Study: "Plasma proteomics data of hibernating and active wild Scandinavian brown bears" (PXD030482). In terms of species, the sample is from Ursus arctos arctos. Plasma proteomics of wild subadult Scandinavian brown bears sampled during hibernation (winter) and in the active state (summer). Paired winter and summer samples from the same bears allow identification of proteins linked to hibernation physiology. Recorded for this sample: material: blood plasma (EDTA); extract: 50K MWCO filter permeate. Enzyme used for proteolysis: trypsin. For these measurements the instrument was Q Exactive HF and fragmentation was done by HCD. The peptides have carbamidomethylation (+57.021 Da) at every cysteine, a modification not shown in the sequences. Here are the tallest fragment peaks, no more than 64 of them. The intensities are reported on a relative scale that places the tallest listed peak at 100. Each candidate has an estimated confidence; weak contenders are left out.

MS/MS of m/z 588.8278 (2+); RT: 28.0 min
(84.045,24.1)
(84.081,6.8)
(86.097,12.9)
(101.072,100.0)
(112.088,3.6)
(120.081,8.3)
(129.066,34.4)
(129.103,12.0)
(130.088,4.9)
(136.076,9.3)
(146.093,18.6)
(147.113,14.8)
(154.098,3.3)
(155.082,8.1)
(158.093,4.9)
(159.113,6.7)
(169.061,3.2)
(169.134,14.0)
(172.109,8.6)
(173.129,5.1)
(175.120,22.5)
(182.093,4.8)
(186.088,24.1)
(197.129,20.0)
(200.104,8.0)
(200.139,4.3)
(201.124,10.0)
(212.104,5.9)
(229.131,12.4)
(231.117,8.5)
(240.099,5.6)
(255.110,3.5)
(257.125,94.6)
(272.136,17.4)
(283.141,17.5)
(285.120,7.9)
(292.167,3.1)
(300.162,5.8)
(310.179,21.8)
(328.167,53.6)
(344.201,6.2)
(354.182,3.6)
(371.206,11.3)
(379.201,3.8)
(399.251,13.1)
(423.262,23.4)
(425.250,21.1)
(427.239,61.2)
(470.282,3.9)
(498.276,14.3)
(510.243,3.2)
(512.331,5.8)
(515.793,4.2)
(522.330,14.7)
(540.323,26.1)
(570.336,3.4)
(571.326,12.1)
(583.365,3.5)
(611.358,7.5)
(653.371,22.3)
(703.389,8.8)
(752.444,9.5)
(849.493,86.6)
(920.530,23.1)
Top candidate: AGQAPVMVIYK - near certain
PTMs: none
Precursor mass error: +3.2 ppm
Explained intensity: 76%
Cleavages seen: 9 of 10
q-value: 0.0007
Measured neutral mass: 1175.641 Da
Order not shown by the fragments: A1-G2
Marked peaks:
(84.045,24.1) [immonium Q-17]
(84.081,6.8) [immonium K-17]
(86.097,12.9) [immonium L/I]
(101.072,100.0) [a2]
(112.088,3.6) [?]
(120.081,8.3) [?]
(129.066,34.4) [b2]
(129.103,12.0) [y1-18]
(130.088,4.9) [y1-17]
(136.076,9.3) [immonium Y]
(146.093,18.6) [?]
(147.113,14.8) [y1]
(154.098,3.3) [?]
(155.082,8.1) [?]
(158.093,4.9) [int GQ-28]
(159.113,6.7) [?]
(169.061,3.2) [?]
(169.134,14.0) [int PV-28]
(172.109,8.6) [int QA-28]
(173.129,5.1) [?]
(175.120,22.5) [?]
(182.093,4.8) [?]
(186.088,24.1) [int GQ]
(197.129,20.0) [int PV]
(200.104,8.0) [int QA]
(200.139,4.3) [?]
(201.124,10.0) [?]
(212.104,5.9) [?]
(229.131,12.4) [a3]
(231.117,8.5) [int VM]
(240.099,5.6) [b3-17]
(255.110,3.5) [?]
(257.125,94.6) [b3]
(272.136,17.4) [?]
(283.141,17.5) [?]
(285.120,7.9) [?]
(292.167,3.1) [y2-18]
(300.162,5.8) [?]
(310.179,21.8) [y2]
(328.167,53.6) [int PVM]
(344.201,6.2) [int MVI]
(354.182,3.6) [?]
(371.206,11.3) [?]
(379.201,3.8) [?]
(399.251,13.1) [?]
(423.262,23.4) [y3]
(425.250,21.1) [y7^2]
(427.239,61.2) [int PVMV]
(470.282,3.9) [?]
(498.276,14.3) [?]
(510.243,3.2) [?]
(512.331,5.8) [?]
(515.793,4.2) [?]
(522.330,14.7) [y4]
(540.323,26.1) [int PVMVI]
(570.336,3.4) [?]
(571.326,12.1) [?]
(583.365,3.5) [?]
(611.358,7.5) [?]
(653.371,22.3) [y5]
(703.389,8.8) [int PVMVIY]
(752.444,9.5) [y6]
(849.493,86.6) [y7]
(920.530,23.1) [y8]